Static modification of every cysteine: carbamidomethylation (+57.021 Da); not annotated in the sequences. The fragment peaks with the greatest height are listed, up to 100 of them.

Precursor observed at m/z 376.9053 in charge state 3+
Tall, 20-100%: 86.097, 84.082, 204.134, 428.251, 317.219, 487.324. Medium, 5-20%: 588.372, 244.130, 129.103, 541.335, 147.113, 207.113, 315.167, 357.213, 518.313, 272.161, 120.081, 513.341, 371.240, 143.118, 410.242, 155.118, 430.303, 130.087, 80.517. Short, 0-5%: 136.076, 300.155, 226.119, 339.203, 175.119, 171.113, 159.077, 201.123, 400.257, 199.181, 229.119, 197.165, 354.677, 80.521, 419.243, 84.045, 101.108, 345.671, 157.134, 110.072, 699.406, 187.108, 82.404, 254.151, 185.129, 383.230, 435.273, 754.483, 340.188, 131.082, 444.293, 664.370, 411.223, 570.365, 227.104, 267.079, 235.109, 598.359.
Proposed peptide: KDLAITGIIGK 0.99
Modifications: none
Error: +2.4 ppm
Cleavages seen: 9 of 10
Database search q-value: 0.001
Residues the ladder does not order: K1-D2
Matched peaks:
y(1) 147.11
y(2) 204.13
y(3) 317.22
y(4) 430.30
y(5) 487.32
y(6) 588.37
b(2) 244.13
b(3) 357.21
b(4) 428.25
b(5) 541.34
b(7) 699.41
y(1)-H2O 129.10
y(1)-NH3 130.09
y(2)-NH3 187.11
y(6)-H2O 570.37
y(8)-H2O 754.48
b(2)-H2O 226.12
b(2)-NH3 227.10
b(3)-H2O 339.20
b(3)-NH3 340.19
b(4)-H2O 410.24
b(4)-NH3 411.22
a(1) 101.11
a(4) 400.26
a(5) 513.34
TG-CO internal 131.08
GI-CO internal 143.12
LA-CO internal 157.13
TG internal 159.08
GI internal 171.11
LA internal 185.13
DL-CO internal 201.12
DL internal 229.12
ITG-H2O internal 254.15
ITG internal 272.16
DLA internal 300.16
Imm-K-NH3 84.08
Imm-L/I 86.10

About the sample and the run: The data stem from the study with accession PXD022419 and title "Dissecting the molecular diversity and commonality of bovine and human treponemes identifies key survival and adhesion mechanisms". Protein cleavage by trypsin. Which instrument? Q Exactive.